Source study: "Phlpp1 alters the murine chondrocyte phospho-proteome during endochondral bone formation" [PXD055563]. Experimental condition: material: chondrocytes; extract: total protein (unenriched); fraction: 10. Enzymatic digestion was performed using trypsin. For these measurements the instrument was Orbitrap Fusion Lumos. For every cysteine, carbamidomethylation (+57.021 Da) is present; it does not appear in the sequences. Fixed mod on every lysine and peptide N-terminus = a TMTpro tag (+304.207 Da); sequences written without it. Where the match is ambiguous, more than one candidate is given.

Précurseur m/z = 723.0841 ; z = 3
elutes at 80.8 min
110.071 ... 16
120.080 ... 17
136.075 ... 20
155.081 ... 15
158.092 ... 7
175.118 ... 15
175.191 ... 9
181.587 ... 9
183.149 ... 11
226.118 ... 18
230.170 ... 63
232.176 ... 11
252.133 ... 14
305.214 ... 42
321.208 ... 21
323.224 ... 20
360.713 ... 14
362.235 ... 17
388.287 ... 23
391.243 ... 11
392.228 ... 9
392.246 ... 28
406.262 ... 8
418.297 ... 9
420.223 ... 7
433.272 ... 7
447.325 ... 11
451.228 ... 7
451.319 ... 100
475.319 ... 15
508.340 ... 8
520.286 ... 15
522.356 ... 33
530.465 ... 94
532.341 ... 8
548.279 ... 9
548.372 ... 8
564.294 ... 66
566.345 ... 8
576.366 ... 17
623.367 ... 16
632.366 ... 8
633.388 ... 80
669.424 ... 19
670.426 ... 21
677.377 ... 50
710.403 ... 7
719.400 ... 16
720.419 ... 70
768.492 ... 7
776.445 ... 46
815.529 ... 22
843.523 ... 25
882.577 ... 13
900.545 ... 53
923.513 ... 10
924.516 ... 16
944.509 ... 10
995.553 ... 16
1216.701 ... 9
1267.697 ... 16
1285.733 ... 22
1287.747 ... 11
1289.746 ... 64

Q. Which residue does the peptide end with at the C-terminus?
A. Lysine, i.e. K.

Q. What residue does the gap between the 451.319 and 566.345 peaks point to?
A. For a gap of 115.026, the match is aspartate (D), with residue mass 115.027.

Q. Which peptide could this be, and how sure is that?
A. GLTGPIGPPGPAGAPGDK
Estimated confidence: confident, 99%

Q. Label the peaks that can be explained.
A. 226.118: int(GPA); 252.133: int(GPP); 305.214: cleaved tag; 360.713: y(4)^2+; 362.235: b(1); 420.223: int(PPGPA); 447.325: a(2); 451.228: int(PGPAGA); 451.319: y(1); 475.319: b(2); 548.372: a(3); 566.345: y(2); 576.366: b(3); 623.367: y(3); 633.388: b(4); 710.403: y(13)-18^2+; 719.400: y(13)^2+; 720.419: y(4); 815.529: a(6); 843.523: b(6); 900.545: b(7); 1267.697: y(11)

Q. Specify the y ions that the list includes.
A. y1, y2, y3, y4, y11 and y13.

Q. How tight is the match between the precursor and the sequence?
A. The theoretical value, m/z 723.0837, yields a relative error of +0.5 ppm.

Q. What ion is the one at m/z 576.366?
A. For m/z 576.366, the assignment is b(3): the first 3 residues (GLT), charge 1+.

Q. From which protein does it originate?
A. Collagen alpha-1(I) chain (Col1a1, P11087), residues 753 to 770.